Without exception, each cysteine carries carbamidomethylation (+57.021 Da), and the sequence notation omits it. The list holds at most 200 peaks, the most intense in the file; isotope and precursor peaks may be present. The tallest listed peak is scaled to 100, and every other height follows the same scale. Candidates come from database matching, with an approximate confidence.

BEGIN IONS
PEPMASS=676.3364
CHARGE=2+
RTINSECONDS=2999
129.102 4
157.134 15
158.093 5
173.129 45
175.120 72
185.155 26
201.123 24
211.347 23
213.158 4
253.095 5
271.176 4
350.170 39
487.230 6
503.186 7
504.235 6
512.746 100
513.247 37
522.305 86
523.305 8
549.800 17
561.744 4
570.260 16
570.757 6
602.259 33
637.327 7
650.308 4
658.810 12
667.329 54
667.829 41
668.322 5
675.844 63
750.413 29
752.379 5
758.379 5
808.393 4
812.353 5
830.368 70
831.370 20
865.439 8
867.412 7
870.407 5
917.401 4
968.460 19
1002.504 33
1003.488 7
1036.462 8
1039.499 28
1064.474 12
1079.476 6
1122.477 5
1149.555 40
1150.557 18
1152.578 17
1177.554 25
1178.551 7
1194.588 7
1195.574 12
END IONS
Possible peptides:
* LVDHDLDSFIR, carrying a sodium ion in place of a proton (+21.982 Da) at an undetermined site, 90%
From protein: 30S ribosomal protein S1 (rpsA, Q57FY6)
Location: 478-488
Peaks accounted for:
175.120: y1
522.305: y4
637.327: y5
750.413: y6
865.439: y7
1002.504: y8
570.260: y9++
213.158: b2
350.170: b3
487.230: b4
602.259: b5
830.368: b7
917.401: b8
1064.474: b9
1177.554: b10
158.093: y1-NH3
271.176: y2-NH3
1122.477: y9-NH3
561.744: y9-NH3++
812.353: b7-H2O
1149.555: a10
667.329: precursor-H2O++
253.095: int HD
503.186: int D[+21.9819]HDL
523.305: y4 isotope
570.757: y9++ isotope
667.829: precursor-H2O++ isotope
831.370: b7 isotope
1150.557: a10 isotope
1178.551: b10 isotope

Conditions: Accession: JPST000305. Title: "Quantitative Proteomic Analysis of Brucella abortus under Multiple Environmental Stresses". Taxon: Brucella abortus. Sample conditions: strain: 104-M; material: cells. Digestion protease: trypsin. Acquisition was done on Q Exactive.